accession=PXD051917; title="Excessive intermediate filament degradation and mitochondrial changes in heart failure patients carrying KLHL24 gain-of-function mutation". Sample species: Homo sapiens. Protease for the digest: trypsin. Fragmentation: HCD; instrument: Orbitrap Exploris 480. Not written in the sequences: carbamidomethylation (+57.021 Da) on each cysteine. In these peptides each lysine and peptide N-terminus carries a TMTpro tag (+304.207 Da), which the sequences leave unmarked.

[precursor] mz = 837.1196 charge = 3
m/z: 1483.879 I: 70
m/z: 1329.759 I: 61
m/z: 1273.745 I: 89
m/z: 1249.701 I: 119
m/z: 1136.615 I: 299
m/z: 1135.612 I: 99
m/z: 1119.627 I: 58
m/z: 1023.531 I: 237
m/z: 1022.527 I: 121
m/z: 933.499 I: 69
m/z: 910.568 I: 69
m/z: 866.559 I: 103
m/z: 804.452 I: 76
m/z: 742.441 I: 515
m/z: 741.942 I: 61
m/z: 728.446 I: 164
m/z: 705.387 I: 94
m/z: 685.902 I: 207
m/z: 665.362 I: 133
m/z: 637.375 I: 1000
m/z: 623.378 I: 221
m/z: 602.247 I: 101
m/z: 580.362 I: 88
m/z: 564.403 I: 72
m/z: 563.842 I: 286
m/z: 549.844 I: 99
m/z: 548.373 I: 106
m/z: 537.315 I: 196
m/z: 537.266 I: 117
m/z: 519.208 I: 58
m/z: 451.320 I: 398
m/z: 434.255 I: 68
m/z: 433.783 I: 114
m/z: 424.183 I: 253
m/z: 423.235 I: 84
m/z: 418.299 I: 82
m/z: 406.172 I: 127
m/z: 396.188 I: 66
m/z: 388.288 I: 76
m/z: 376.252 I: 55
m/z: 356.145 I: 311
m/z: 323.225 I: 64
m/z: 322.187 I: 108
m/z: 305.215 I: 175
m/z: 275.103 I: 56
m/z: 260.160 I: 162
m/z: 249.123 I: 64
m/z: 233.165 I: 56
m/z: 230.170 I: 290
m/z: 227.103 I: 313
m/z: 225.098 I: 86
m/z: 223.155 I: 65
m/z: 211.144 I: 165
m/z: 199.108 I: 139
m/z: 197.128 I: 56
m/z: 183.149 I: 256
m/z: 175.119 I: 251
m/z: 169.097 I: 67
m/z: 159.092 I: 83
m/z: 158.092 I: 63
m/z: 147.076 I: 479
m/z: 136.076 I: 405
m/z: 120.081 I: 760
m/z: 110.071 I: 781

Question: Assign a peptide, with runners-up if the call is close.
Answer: EKPYFPIPEEYTFIQ
Estimated confidence: confident, 99%

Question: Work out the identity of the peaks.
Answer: [(637.375, "b5++"), (120.081, "imm. F"), (742.441, "b7++"), (147.076, "y1"), (136.076, "imm. Y"), (356.145, "int PEE"), (563.842, "b4++"), (685.902, "b6++"), (305.215, "intact tag"), (260.160, "y2"), (433.783, "b2++"), (866.559, "b2"), (1273.745, "b5"), (1483.879, "b7"), (434.255, "b1"), (519.208, "int PEEY")]

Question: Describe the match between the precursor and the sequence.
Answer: The m/z should be 837.1219 in theory, so the error is -2.7 ppm.

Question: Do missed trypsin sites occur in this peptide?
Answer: No missed sites.

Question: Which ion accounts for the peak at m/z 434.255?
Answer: m/z: 434.255 | Ion: b1 | Description: the first residue (E), charge 1+